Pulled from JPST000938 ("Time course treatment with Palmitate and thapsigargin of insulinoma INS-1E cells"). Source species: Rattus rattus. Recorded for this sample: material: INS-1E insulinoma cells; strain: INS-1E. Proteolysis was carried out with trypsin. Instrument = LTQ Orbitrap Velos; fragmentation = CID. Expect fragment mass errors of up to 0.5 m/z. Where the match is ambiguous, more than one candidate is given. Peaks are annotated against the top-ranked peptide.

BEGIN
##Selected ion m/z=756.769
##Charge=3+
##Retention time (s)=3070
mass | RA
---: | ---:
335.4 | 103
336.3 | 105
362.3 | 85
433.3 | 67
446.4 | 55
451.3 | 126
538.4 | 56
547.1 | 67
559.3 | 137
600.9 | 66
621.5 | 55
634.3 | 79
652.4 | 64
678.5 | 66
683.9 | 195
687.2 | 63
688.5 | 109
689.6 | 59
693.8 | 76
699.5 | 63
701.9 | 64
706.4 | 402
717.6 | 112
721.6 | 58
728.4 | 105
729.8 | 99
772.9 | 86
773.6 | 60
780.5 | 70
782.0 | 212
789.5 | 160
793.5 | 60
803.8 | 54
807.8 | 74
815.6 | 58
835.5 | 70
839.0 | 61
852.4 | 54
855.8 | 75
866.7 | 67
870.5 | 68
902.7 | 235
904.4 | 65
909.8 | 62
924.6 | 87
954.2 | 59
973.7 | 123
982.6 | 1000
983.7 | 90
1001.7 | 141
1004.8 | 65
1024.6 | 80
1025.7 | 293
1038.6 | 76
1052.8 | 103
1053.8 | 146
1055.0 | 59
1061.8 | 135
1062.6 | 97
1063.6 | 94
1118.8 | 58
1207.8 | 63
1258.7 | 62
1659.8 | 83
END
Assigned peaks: 446.4 is y4+; 559.3 is y5+; 688.5 is y6+; 789.5 is y7+; 902.7 is y8+; 1001.7 is y9+; 717.6 is y10++; 954.2 is y15++; 362.3 is b1+; 433.3 is b2+; 706.4 is b5+; 835.5 is b6+; 683.9 is b8++; 855.8 is b11++; 909.8 is y14-H2O++; 678.5 is a5+; 782.0 is y11++ or b10-H2O++; 689.6 is y6+ isotope
Top hit: [iTRAQ8plex]-GAGTDEK[iTRAQ8plex]VLTEIIASR [0.99]
PTMs: an iTRAQ 8-plex tag on the N-terminus and an iTRAQ 8-plex tag on K7 | Molecular formula: C84[13C]14H170N26[15N]2O32 | Backbone bonds with an ion: 10 of 15 | Protein: Annexin A5 (Anxa5, P14668) | Protein positions: 100-115 | Neutral mass: 2267.285 Da